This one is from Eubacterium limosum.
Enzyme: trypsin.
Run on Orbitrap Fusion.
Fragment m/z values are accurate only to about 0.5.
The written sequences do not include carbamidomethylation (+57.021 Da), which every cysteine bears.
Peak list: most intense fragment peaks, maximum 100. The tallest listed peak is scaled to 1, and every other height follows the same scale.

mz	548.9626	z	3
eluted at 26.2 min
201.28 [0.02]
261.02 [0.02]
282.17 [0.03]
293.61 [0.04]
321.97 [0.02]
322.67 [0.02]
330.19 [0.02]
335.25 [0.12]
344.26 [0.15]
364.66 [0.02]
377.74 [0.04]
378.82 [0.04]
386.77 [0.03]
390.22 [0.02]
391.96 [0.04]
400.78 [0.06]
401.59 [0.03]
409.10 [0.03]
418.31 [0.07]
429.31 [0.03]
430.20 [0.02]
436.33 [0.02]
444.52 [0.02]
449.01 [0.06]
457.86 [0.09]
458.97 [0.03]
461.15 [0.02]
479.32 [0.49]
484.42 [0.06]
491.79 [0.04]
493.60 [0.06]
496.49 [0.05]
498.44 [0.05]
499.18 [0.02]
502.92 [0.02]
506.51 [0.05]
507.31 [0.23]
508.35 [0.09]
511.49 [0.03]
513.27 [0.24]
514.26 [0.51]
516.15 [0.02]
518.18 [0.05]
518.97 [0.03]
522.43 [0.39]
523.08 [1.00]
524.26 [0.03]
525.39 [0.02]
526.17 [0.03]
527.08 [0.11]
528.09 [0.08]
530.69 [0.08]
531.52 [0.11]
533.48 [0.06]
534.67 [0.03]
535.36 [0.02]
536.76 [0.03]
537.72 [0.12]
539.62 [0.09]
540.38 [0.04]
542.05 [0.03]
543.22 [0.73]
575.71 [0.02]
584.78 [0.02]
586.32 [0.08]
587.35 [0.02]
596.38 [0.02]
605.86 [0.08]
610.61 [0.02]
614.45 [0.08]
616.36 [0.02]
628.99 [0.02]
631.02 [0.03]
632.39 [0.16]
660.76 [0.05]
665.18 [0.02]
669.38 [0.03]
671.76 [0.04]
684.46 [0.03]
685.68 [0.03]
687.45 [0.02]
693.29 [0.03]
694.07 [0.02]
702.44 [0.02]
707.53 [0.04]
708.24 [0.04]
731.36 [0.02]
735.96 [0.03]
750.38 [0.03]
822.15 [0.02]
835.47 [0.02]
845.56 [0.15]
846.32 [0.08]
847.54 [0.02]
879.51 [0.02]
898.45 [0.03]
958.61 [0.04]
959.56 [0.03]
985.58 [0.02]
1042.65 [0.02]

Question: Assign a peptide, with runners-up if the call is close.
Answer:
- RYEHTLNVVDSALK, 0.99

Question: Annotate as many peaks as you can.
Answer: 543.22 p-H2O^3, 479.32 y9^2, 507.31 b8^2, 632.39 y6, 845.56 y8, 344.26 b5^2, 457.86 b7^2, 530.69 y10^2, 614.45 b10^2 or y6-H2O, 586.32 b4, 418.31 y4, 958.61 y9, 669.38 b5-H2O, 687.45 b5, 731.36 y7, 587.35 b4 iso1

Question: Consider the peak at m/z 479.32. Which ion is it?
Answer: At m/z 479.32 the ion is y9^2, which denotes the last 9 residues (LNVVDSALK), charge 2+.

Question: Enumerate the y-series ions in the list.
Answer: y4, y6, y7, y8, y9 and y10.